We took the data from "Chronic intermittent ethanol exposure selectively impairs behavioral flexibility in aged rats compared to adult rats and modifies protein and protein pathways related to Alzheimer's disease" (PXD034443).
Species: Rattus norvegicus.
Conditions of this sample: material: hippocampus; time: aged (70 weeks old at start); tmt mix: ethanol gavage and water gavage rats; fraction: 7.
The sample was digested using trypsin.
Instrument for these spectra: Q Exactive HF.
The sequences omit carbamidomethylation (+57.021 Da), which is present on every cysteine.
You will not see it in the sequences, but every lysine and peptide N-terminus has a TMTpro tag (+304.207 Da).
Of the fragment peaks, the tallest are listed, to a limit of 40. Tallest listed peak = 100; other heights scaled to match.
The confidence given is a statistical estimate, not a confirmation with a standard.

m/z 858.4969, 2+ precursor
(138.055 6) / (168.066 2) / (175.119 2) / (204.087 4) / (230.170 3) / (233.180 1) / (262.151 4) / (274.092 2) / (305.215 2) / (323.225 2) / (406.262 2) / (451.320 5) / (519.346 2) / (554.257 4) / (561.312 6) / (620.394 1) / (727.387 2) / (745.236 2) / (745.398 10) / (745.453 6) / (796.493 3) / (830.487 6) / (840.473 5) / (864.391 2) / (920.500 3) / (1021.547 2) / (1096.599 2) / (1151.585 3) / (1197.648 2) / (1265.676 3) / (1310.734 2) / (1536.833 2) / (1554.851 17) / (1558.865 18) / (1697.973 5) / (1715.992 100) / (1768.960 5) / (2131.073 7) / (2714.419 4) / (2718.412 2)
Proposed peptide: TLTGQDTMLK
P(correct): 90%
Modified residues: only the fixed ones
Molecular formula: C62[13C]14H132N14[15N]4O23S
Theoretical neutral mass: 1714.9785 Da
Mass error: +0.5 ppm
Backbone bonds with an ion: 6 of 9
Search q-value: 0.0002
Taxon: Rattus norvegicus
Measured neutral mass: 1714.979 Da
Fragment annotation:
mz,ion
451.320,y1+
796.493,y4+
1096.599,y7+
1197.648,y8+
1310.734,y9+
406.262,b1+
519.346,b2+
620.394,b3+
920.500,b6+
1021.547,b7+
1265.676,b9+
1715.992,prec+
305.215,whole tag